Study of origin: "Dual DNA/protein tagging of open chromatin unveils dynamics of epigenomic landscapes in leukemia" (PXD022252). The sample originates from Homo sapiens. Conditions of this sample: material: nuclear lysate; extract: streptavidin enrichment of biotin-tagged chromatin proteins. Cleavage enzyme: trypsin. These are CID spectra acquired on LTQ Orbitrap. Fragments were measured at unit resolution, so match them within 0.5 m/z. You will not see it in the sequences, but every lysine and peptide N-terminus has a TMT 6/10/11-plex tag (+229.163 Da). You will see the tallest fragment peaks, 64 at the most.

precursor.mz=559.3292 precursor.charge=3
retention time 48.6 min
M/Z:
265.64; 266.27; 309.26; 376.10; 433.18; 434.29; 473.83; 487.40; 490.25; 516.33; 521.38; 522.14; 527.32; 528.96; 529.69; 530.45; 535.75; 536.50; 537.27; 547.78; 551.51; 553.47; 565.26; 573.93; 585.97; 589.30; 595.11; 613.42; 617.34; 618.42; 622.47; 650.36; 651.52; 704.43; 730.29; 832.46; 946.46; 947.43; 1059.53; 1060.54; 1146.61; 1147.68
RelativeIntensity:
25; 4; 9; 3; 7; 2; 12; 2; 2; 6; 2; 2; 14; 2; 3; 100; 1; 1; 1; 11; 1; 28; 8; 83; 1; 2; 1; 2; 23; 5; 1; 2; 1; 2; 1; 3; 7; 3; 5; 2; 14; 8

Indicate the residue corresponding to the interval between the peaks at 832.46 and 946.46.
The gap is 114.00, which matches asparagine (N), residue mass 114.04.

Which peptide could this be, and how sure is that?
VFIDQNLSPGK
Conf.: 99%
Could also be: none close

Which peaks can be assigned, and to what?
376.10 [y1] | 433.18 [y2] | 265.64 [y3(2+)] | 617.34 [y4] | 309.26 [y4(2+)] | 589.30 [b3] | 832.46 [b5] | 946.46 [b6] | 473.83 [b6(2+)] | 1059.53 [b7] | 1146.61 [b8] | 573.93 [b8(2+)] | 521.38 [b7-H2O(2+)] | 530.45 [b7(2+) or y3] | 553.47 [prec-H2O(3+)] | 434.29 [y2 13C] | 618.42 [y4 13C] | 947.43 [b6 13C] | 1060.54 [b7 13C] | 1147.68 [b8 13C]